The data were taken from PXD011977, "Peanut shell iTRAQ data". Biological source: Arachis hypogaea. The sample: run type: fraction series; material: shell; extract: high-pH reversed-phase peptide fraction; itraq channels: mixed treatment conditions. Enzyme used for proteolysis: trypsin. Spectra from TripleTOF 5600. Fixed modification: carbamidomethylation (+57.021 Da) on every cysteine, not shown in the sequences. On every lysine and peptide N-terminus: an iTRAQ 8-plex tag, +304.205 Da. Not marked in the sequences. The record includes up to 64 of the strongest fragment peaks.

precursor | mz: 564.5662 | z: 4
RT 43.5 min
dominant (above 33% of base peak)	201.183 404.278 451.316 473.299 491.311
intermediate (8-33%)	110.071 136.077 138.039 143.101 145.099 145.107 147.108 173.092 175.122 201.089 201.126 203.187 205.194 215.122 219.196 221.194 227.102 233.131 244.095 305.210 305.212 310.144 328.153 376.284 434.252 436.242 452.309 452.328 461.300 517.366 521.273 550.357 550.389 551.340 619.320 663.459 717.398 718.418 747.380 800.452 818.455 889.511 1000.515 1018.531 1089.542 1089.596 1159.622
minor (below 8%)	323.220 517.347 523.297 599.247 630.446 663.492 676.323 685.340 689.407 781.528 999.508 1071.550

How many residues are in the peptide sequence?
15 amino acid residues.

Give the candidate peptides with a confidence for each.
VSPETAEAIDQFLVK
Confidence: 0.99

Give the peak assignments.
451.316 -> y1 | 404.278 -> b1 | 491.311 -> b2 | 473.299 -> b2-H2O | 550.389 -> y2 | 305.212 -> tag ion | 800.452 -> b5-H2O | 376.284 -> a1 | 663.459 -> y3 | 818.455 -> b5 | 1018.531 -> b7 | 717.398 -> b4 | 1000.515 -> b7-H2O | 689.407 -> a4 | 1071.550 -> b8-H2O

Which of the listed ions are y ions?
y1, y2 and y3.

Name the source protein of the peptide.
Zinc finger ZPR1-type domain-containing protein (Ahy_A04g020243, A0A445DHB3), residues 160 to 174.